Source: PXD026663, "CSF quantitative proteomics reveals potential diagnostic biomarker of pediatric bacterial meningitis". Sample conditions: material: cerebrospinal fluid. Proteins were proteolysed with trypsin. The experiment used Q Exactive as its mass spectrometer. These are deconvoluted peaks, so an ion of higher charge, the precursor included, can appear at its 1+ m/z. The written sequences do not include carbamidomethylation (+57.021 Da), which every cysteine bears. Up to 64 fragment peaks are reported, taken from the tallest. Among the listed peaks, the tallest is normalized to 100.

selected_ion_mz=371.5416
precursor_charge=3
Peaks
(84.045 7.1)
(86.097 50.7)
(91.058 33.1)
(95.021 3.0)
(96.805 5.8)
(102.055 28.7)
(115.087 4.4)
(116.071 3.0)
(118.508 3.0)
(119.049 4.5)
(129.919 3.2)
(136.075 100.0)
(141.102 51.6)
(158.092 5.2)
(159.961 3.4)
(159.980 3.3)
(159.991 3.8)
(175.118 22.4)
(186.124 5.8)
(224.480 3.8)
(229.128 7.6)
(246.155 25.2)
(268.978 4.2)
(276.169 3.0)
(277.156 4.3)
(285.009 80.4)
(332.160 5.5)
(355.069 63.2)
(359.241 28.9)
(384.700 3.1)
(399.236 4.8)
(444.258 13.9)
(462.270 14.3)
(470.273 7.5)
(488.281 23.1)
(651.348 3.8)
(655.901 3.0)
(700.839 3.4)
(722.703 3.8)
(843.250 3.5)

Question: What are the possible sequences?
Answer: GKYLYEIAR
Assignment confidence: 99%

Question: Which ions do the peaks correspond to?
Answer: 84.045 (immonium E-H2O) | 86.097 (immonium L/I) | 102.055 (immonium E) | 136.075 (immonium Y) | 158.092 (y1-NH3) | 175.118 (y1) | 186.124 (b2) | 229.128 (y2-NH3) | 246.155 (y2) | 277.156 (internal YL) | 332.160 (b3-NH3) | 359.241 (y3) | 444.258 (b4-H2O) | 462.270 (b4) | 470.273 (y4-H2O) | 488.281 (y4) | 651.348 (y5)

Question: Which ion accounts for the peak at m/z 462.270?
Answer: The peak at m/z 462.270 is assigned to b4, which represents the first 4 residues (GKYL), charge 1+.

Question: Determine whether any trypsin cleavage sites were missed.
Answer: 1 skipped, after K2.

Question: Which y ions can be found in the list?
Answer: y1, y2, y3, y4 and y5.

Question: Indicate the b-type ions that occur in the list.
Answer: b2 and b4.